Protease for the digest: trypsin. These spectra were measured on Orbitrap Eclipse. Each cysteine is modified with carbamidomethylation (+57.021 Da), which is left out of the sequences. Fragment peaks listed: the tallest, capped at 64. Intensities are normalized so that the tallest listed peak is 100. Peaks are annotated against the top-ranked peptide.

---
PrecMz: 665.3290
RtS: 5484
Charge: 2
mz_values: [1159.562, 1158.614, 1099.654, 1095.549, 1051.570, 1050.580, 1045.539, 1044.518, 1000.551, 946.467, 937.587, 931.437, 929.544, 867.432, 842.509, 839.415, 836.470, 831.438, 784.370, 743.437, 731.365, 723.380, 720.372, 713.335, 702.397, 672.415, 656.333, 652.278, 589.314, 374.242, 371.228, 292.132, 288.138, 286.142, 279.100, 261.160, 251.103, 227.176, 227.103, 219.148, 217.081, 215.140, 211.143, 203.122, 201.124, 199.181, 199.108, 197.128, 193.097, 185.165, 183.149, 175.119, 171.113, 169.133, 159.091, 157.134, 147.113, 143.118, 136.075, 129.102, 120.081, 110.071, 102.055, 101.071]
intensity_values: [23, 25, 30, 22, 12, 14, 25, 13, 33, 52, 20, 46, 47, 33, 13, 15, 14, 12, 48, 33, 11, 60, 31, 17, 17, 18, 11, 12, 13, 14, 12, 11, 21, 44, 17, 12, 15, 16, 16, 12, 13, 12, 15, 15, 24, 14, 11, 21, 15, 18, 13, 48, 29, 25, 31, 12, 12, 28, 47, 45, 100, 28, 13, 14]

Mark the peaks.
* 120.081 = Imm-F
* 136.075 = Imm-Y
* 143.118 = a2+
* 171.113 = b2+
* 175.119 = y1+
* 286.142 = b3+
* 656.333 = p-H2O++
* 713.335 = y5+
* 720.372 = y6-CH4SO+
* 784.370 = y6+
* 931.437 = y7+
* 1044.518 = y8+
* 1095.549 = y9-CH4SO+
* 1159.562 = y9+

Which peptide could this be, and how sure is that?
VADLFADM[Oxidation]YLR - confident, 99%

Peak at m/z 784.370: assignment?
Peak at m/z 784.370, assigned y6+: the last 6 residues (ADMYLR), charge 1+.